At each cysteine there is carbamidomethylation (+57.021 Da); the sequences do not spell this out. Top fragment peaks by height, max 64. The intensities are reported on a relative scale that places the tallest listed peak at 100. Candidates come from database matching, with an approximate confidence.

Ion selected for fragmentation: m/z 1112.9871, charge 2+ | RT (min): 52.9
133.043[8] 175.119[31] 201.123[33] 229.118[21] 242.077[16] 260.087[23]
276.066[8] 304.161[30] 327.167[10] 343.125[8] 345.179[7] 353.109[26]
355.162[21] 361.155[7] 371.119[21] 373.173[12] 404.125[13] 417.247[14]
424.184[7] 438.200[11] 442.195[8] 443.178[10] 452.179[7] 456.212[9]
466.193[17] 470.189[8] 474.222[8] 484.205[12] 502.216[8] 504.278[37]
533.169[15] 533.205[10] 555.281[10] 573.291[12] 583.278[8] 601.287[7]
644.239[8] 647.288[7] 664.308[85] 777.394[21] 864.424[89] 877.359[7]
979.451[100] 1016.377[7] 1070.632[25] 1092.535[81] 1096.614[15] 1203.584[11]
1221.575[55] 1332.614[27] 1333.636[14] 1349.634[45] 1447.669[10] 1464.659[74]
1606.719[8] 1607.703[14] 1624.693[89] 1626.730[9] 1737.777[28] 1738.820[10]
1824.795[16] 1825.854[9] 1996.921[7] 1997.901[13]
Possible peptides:
  VEN[+0.9840]GSLCDQEIDSICSIER: confident
PTMs: deamidation on N3
Calculated mass: 2223.9624 Da
Explained intensity: 73%
Species: Homo sapiens
Explained peaks: 175.119 is y1+, 304.161 is y2+, 417.247 is y3+, 504.278 is y4+, 664.308 is y5+, 777.394 is y6+, 864.424 is y7+, 979.451 is y8+, 1092.535 is y9+, 1221.575 is y10+, 1349.634 is y11+, 1464.659 is y12+, 1624.693 is y13+, 1737.777 is y14+, 1824.795 is y15+, 229.118 is b2+, 601.287 is b6+, 647.288 is y5-NH3+, 1332.614 is y11-NH3+, 470.189 is b5-H2O+, 583.278 is b6-H2O+, 201.123 is a2+, 573.291 is a6+, 242.077 is internal-N[+0.9840]GS-H2O, 260.087 is internal-N[+0.9840]GS, 276.066 is internal-CD, 361.155 is internal-SLC, 373.173 is internal-N[+0.9840]GSL, 404.125 is internal-CDQ, 533.169 is internal-CDQE, 133.043 is C(cam) immonium

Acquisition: Species sampled: Homo sapiens. enzyme=trypsin. Spectra were acquired by HCD fragmentation.